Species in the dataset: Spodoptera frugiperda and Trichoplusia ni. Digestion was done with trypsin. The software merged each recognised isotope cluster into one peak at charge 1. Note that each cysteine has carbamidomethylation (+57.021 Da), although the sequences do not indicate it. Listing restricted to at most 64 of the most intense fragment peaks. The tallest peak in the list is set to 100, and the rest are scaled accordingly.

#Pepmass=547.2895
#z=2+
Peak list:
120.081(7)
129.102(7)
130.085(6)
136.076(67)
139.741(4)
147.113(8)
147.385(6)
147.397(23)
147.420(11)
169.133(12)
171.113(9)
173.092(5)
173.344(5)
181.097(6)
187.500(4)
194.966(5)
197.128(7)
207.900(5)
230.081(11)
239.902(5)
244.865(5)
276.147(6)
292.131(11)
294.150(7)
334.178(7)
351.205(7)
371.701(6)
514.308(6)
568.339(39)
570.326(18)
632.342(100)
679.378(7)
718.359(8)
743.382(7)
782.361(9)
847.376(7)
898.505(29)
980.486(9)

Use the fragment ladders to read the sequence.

For precursor m/z 547.2895 and charge 2+: neutral mass 1092.564 Da.

y ions in order from the C-terminus, measured from water plus a proton (19.018):
y1 147.113: +128.095 = K
y2 294.150: +147.037 = M(+15.99)
y? 632.342: +338.192 = an unread stretch
y? 980.486: +348.144 = an unread stretch
Final y -> MH+: 113.09 = L/I

The b ions, taken from the N-terminus, build up from a proton (1.007):
b2 171.113: +170.106 = perhaps A + V, or G + L/I (order unknown)
b3 334.178: +163.065 = Y

Joining the ladders at b 171.113 and y 980.486: 57.02 = G
Joining the ladders at b 334.178 and y 632.342: 128.06 = Q

Reading, N- to C-terminus: LGYQ(338.192 Da)M[Oxidation]K (unresolved stretches are given as masses). I and L are not distinguished.

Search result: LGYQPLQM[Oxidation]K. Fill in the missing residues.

338.192 Da is PLQ, whose residues add up to 338.195.
Total: 1092.564 Da calculated, 1092.564 Da from the precursor.

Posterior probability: 99%
Annotated peaks:
mz,ion
129.102,y1-H2O
130.085,y1-NH3
136.076,imm. Y
147.113,y1
171.113,b2
292.131,internal-YQ
294.150,y2
334.178,b3
632.342,y5
743.382,y6-NH3
980.486,y8